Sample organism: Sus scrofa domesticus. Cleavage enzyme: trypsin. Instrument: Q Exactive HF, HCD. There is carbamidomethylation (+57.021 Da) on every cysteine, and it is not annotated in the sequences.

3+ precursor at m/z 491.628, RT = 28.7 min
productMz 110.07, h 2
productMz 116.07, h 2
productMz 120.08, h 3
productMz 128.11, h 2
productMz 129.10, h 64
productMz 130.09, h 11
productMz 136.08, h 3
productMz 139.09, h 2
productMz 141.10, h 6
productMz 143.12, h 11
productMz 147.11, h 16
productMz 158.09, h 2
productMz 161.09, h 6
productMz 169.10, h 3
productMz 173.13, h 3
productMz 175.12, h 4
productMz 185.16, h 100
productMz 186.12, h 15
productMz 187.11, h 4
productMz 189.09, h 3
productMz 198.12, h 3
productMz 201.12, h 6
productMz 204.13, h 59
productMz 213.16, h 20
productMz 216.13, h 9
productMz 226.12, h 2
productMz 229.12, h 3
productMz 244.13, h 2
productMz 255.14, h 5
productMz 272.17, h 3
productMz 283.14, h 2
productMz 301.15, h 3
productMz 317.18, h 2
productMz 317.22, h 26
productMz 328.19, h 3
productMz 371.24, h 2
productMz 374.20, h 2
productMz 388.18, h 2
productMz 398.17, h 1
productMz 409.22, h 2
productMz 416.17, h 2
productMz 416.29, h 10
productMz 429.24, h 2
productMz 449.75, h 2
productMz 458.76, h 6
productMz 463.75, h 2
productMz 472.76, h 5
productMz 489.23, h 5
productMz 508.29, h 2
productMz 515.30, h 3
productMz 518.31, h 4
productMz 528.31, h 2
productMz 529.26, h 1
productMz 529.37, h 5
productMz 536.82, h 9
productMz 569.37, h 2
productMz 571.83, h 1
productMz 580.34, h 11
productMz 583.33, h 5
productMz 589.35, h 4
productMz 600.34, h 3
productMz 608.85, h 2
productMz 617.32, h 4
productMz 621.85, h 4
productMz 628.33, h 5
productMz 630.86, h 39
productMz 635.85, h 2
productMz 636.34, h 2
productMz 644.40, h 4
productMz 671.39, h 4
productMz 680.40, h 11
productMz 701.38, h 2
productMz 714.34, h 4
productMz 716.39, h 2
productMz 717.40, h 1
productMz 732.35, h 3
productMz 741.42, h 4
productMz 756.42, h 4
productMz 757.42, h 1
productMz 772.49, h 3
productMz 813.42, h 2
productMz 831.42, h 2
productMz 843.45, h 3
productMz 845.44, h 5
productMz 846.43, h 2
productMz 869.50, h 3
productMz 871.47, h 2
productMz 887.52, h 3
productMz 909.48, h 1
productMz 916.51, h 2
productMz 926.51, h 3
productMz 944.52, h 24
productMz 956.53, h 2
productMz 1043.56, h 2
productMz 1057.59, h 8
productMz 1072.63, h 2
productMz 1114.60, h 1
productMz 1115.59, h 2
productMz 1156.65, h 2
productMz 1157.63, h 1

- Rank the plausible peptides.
  LVTSKGDKDIVIGK, probability 99%

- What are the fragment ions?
  185.16 (a2) | 129.10 (y1-H2O) | 204.13 (y2) | 630.86 (y12++) | 317.22 (y3) | 213.16 (b2) | 147.11 (y1) | 186.12 (y2-H2O) | 580.34 (y11++) | 680.40 (y13++) | 130.09 (y1-NH3) | 416.29 (y4) | 536.82 (y10++) | 216.13 (SK internal) | 1057.59 (b10) | 201.12 (VT internal) | 161.09 (TS-CO internal) | 529.37 (y5) | 472.76 (b9++) | 187.11 (y2-NH3) | 644.40 (y6) | 621.85 (y12-H2O++) | 671.39 (y13-H2O++) | 189.09 (TS internal) | 173.13 (VT-CO internal) | 301.15 (KGD internal) | 328.19 (DIV internal) | 229.12 (DI internal) | 869.50 (y8-H2O) | 198.12 (SK-H2O internal) | 772.49 (y7) | 887.52 (y8) | 701.38 (b7) | 528.31 (y10-NH3++) | 388.18 (SKGD internal) | 374.20 (TSKG internal) | 1156.65 (b11) | 463.75 (b9-H2O++) | 429.24 (KGDK internal) | 1072.63 (y10) | 244.13 (DK internal) | 317.18 (TSK internal)

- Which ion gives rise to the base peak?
  The peak at m/z 185.16 is the ion a2, which here means the first 2 residues (LV), charge 1+, minus CO.